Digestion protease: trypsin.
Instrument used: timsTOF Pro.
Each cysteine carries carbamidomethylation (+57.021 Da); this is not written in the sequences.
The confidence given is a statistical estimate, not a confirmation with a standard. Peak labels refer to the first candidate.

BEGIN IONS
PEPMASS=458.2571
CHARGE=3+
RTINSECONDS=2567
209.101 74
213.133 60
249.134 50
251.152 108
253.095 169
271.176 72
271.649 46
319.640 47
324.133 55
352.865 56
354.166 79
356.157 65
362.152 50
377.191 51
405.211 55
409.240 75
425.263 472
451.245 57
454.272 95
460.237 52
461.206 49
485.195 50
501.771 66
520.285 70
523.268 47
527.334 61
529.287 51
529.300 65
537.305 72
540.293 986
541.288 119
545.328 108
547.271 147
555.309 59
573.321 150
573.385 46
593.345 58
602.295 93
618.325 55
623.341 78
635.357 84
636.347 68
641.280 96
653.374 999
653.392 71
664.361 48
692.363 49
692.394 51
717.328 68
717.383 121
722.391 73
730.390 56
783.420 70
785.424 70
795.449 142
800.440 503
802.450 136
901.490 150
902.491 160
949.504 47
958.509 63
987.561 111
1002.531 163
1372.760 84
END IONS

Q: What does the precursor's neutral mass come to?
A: It is 1371.749 Da, since (m/z − 1.00728) × 3 gives that value.

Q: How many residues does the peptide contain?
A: 11 residues in total.

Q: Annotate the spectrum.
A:
425.263  y3 +HLR
213.133  y3(2+)
540.293  y4 +D
653.374  y5 +L
800.440  y6 +F
901.490  y7 +T
451.245  y7(2+)
1002.531  y8 +T
501.771  y8(2+)
573.321  b5
271.176  y2-NH3
523.268  y4-NH3
635.357  y5-H2O
636.347  y5-NH3
783.420  y6-NH3
454.272  b4-H2O
555.309  b5-H2O
545.328  a5
1372.760  precursor
251.152  internal HL
253.095  internal DH
902.491  y7+i

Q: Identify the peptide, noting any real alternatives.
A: KLETTFLDHLR
Estimated confidence: very high, 99%

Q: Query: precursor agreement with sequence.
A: That is an error of -1.1 ppm, since the calculated m/z is 458.2576.

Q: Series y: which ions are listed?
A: y3, y4, y5, y6, y7 and y8.

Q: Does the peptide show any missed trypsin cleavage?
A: 1; cleavage was missed after K1.

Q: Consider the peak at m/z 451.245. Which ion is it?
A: The peak at m/z 451.245 belongs to y7(2+), i.e. the last 7 residues (TFLDHLR), charge 2+.